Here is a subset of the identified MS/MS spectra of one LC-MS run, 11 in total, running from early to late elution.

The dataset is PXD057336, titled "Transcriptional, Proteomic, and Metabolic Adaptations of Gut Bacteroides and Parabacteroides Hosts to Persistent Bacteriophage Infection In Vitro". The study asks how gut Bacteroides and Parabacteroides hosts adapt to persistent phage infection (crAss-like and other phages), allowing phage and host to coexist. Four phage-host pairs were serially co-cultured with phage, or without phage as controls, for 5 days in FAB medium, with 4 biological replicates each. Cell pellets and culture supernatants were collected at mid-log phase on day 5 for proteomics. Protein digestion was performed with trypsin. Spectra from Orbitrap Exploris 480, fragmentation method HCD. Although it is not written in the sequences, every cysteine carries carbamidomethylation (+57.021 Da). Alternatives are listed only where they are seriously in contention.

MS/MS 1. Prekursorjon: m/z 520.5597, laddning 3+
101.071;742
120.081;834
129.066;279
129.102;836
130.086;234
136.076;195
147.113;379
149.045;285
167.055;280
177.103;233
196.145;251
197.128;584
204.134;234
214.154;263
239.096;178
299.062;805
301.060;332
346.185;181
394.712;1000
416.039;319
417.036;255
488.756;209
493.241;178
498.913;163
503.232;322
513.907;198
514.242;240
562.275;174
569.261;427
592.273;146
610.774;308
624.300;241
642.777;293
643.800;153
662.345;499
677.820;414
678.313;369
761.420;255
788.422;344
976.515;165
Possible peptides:
1. AGFM[Oxidation]SM[Oxidation]DPHNGHVK	90%
PTMs: oxidation on M4 and oxidation on M6
Calculated monoisotopic mass: 1558.6657 Da
Mass error: -5.4 ppm
Backbone bonds with an ion: 6 of 13
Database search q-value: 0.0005
Peak identities: 394.712 (y7 2+); 129.102 (y1-H2O); 120.081 (imm(F)); 101.071 (a2); 569.261 (y10 2+); 147.113 (y1); 788.422 (y7); 610.774 (y11-CH4SO 2+); 642.777 (y11 2+); 129.066 (b2); 130.086 (y1-NH3); 346.185 (y6 2+)

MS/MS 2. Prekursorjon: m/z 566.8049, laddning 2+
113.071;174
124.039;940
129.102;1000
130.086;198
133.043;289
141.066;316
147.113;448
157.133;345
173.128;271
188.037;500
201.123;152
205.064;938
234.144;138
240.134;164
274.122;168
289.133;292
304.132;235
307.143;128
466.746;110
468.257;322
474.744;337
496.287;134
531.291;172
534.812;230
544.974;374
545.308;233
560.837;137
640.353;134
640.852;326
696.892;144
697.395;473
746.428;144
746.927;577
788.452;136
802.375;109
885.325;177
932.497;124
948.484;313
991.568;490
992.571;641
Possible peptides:
1. ALCEKAEALK	99%
PTMs: only the fixed ones
Calculated monoisotopic mass: 1131.5958 Da
Mass error: -0.5 ppm
Backbone bonds with an ion: 5 of 9
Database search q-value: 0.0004
Peak identities: 129.102 (y1-H2O); 147.113 (y1); 157.133 (a2); 474.744 (y8 2+); 948.484 (y8); 133.043 (imm(C(cam))); 130.086 (y1-NH3); 531.291 (y9 2+); 788.452 (y7); 802.375 (b7)

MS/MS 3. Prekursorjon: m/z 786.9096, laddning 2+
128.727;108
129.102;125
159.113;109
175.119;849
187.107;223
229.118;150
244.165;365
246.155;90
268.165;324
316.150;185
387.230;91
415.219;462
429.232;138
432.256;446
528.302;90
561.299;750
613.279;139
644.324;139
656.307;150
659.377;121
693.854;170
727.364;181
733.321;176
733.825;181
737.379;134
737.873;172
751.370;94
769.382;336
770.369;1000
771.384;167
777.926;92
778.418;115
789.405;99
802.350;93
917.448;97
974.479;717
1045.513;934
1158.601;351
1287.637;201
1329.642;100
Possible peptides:
1. VSVEIAGEEGKETPK	99%
PTMs: none
Calculated monoisotopic mass: 1571.8043 Da
Mass error: +0.2 ppm
Backbone bonds with an ion: 9 of 14
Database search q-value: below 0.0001
Peak identities: 1045.513 (y10); 974.479 (y9); 415.219 (b4); 244.165 (y2); 1158.601 (y11); 268.165 (b3-H2O); 187.107 (b2); 1287.637 (y12); 316.150 (internal SVE); 693.854 (y13 2+); 771.384 (y7-NH3); 229.118 (internal VE); 644.324 (y12 2+); 429.232 (internal SVEI); 737.379 (y14 2+); 129.102 (y1-H2O); 659.377 (y6); 159.113 (a2); 1329.642 (b13); 917.448 (y8); 528.302 (b5)

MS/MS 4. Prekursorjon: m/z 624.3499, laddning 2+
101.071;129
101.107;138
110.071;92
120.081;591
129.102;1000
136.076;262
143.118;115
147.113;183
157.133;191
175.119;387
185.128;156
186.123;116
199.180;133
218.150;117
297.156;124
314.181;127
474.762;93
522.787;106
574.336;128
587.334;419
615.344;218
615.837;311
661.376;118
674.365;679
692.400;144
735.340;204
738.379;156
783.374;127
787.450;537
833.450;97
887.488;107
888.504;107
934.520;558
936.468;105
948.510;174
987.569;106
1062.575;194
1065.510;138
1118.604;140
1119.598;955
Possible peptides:
1. KGQFLSPLAMR	99%
PTMs: none
Calculated monoisotopic mass: 1246.6856 Da
Mass error: -0.3 ppm
Backbone bonds with an ion: 7 of 10
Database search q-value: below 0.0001
Peak identities: 1119.598 (y10); 674.365 (y6); 120.081 (imm(F)); 934.520 (y8); 787.450 (y7); 587.334 (y5); 175.119 (y1); 615.837 (p-NH3 2+); 615.344 (p-H2O 2+); 1062.575 (y9); 157.133 (internal LA-CO); 185.128 (internal LA); 101.107 (a1); 101.071 (imm(Q)); 574.336 (b5); 314.181 (b3); 297.156 (b3-NH3); 186.123 (b2); 522.787 (y9-H2O 2+)

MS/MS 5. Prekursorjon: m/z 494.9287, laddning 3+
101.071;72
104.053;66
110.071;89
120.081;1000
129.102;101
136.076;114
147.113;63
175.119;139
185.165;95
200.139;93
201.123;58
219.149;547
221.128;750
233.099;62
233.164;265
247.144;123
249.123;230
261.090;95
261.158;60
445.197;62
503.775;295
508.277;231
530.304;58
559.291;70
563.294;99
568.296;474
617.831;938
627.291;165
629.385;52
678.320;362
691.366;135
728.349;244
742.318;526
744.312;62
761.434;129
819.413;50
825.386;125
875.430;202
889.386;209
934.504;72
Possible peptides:
1. TFVEGIENVYRR	90%
PTMs: none
Calculated monoisotopic mass: 1481.7627 Da
Mass error: +1.1 ppm
Backbone bonds with an ion: 5 of 11
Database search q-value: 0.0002
Peak identities: 120.081 (imm(F)); 617.831 (y10 2+); 221.128 (a2); 219.149 (internal FV-CO); 568.296 (y9 2+); 503.775 (y8 2+); 249.123 (b2); 175.119 (y1); 691.366 (y11 2+); 247.144 (internal FV); 136.076 (imm(Y)); 559.291 (y9-H2O 2+); 819.413 (y6-NH3)

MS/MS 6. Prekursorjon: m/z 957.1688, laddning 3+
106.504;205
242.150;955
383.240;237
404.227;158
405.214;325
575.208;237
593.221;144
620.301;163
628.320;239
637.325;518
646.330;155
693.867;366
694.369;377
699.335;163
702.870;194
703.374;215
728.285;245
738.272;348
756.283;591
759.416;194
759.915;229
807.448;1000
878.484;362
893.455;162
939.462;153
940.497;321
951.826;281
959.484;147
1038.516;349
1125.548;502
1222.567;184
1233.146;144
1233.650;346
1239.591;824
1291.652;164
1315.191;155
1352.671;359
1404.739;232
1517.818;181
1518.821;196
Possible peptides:
1. LQYPTKVEGSSTLLLNSCAPQAQHVK	90%
PTMs: only the fixed ones
Calculated monoisotopic mass: 2868.4804 Da
Mass error: +1.5 ppm
Backbone bonds with an ion: 11 of 25
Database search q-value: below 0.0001
Peak identities: 807.448 (y7); 242.150 (b2); 1239.591 (y11); 637.325 (b12-H2O 2+); 1125.548 (y10); 694.369 (b13-H2O 2+ iso1); 693.867 (b13-H2O 2+); 878.484 (y8); 1352.671 (y12); 1038.516 (y9); 1233.650 (y23 2+ iso1); 405.214 (b3); 383.240 (y3); 1404.739 (b13); 759.915 (b14 2+ iso1); 703.374 (b13 2+ iso1); 1518.821 (b14 iso1); 702.870 (b13 2+); 759.416 (b14 2+); 1222.567 (y11-NH3); 1517.818 (b14); 1291.652 (b12); 620.301 (y11 2+); 404.227 (y7 2+); 646.330 (b12 2+); 1233.146 (y23 2+)

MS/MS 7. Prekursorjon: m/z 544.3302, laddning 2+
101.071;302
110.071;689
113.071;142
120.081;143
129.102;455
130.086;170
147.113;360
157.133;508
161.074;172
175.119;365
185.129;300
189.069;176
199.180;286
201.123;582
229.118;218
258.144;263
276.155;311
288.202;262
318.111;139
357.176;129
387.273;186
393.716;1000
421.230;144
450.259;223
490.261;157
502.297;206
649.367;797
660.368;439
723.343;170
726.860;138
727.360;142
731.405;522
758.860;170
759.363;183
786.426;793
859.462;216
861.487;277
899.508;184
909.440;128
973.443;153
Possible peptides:
1. LLNLKDMIK	90%
PTMs: none
Calculated monoisotopic mass: 1086.6471 Da
Mass error: -1.2 ppm
Backbone bonds with an ion: 2 of 8
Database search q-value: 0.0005
Peak identities: 129.102 (y1-H2O); 147.113 (y1); 199.180 (a2); 861.487 (y7); 130.086 (y1-NH3)
Probably co-isolated: DLQAGLSDLR, 2+, precursor 544.29. Ions: 175.119 (y1); 229.118 (b2); 288.202 (y2); 357.176 (b3); 490.261 (y4); 660.368 (y6); 731.405 (y7); 859.462 (y8)

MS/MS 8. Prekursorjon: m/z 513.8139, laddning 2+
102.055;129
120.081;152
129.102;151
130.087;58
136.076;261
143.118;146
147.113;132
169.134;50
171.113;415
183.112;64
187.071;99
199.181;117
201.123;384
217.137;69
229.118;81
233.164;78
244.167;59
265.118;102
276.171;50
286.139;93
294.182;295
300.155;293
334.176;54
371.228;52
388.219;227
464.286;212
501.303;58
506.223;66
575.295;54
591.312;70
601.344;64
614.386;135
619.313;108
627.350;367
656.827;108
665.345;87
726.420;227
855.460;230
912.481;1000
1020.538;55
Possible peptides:
1. ADIILLPGSK	99%
PTMs: none
Calculated monoisotopic mass: 1025.6121 Da
Mass error: +1.1 ppm
Backbone bonds with an ion: 6 of 9
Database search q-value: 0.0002
Peak identities: 300.155 (b3); 388.219 (y4); 129.102 (y1-H2O); 614.386 (y6); 147.113 (y1); 187.071 (b2); 130.087 (y1-NH3); 501.303 (y5)
Probably co-isolated: IGEVYGIFK, 2+, precursor 513.29. Ions: 171.113 (b2); 294.182 (y2); 464.286 (y4); 627.350 (y5); 726.420 (y6); 855.460 (y7); 912.481 (y8)

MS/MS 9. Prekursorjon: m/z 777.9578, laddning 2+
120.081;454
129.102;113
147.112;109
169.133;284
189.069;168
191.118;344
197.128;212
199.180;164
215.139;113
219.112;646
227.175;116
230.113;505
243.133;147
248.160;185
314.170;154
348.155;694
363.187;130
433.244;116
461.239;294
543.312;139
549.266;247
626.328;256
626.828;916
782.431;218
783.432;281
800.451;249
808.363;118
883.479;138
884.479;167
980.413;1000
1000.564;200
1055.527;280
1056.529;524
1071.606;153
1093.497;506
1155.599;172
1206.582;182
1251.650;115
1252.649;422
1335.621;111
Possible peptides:
1. LLSGLASLGVTPADIK	90%
PTMs: none
Calculated monoisotopic mass: 1553.9029 Da
Mass error: -1.2 ppm
Backbone bonds with an ion: 6 of 15
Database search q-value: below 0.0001
Peak identities: 800.451 (y8); 782.431 (y8-H2O); 1000.564 (y10); 199.180 (a2); 1071.606 (y11); 543.312 (y5); 227.175 (b2); 129.102 (y1-H2O); 147.112 (y1)
Probably co-isolated: FAELLGDCVWDTK, 2+, precursor 777.36. Ions: 219.112 (b2); 248.160 (y2); 348.155 (b3); 363.187 (y3); 461.239 (b4); 549.266 (y4); 808.363 (y6); 980.413 (y8); 1093.497 (y9); 1206.582 (y10); 1335.621 (y11)

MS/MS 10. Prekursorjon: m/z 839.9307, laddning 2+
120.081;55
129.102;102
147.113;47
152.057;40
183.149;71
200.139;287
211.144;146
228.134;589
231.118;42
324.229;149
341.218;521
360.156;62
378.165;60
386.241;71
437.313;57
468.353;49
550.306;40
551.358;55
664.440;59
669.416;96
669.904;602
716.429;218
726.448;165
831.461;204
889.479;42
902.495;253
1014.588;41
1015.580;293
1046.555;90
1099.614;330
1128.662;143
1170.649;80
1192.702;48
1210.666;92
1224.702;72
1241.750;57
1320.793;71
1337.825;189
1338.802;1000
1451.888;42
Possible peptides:
1. FTEMAPLFENLPAAK	90%
PTMs: none
Calculated monoisotopic mass: 1677.8436 Da
Mass error: +1.9 ppm
Backbone bonds with an ion: 6 of 14
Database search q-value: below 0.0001
Peak identities: 1099.614 (y10); 200.139 (y2-H2O); 129.102 (y1-H2O); 1170.649 (y11); 386.241 (y4); 360.156 (b3-H2O); 378.165 (b3); 120.081 (imm(F)); 147.113 (y1); 889.479 (y8); 550.306 (y10 2+)

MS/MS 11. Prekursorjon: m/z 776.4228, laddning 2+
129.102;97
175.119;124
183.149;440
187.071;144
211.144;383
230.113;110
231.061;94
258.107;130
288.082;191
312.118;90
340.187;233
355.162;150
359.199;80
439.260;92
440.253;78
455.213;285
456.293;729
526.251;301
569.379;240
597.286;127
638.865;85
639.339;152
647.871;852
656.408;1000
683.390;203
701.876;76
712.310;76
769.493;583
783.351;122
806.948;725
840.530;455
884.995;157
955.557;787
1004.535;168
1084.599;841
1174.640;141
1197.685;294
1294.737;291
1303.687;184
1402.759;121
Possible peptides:
1. ADAPLEDAISLPALR	99%
PTMs: none
Calculated monoisotopic mass: 1550.8304 Da
Mass error: +0.4 ppm
Backbone bonds with an ion: 11 of 14
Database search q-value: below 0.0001
Peak identities: 656.408 (y6); 647.871 (y12 2+); 1084.599 (y10); 955.557 (y9); 456.293 (y4); 769.493 (y7); 840.530 (y8); 183.149 (internal PL-CO); 211.144 (internal PL); 526.251 (internal PLEDA); 1197.685 (y11); 1294.737 (y12); 455.213 (internal PLED); 569.379 (y5); 340.187 (internal PLE); 683.390 (y13 2+); 639.339 (internal PLEDAI); 355.162 (b4); 187.071 (b2); 258.107 (b3); 597.286 (b6); 175.119 (y1); 783.351 (b8); 230.113 (a3); 638.865 (y12-H2O 2+); 712.310 (b7)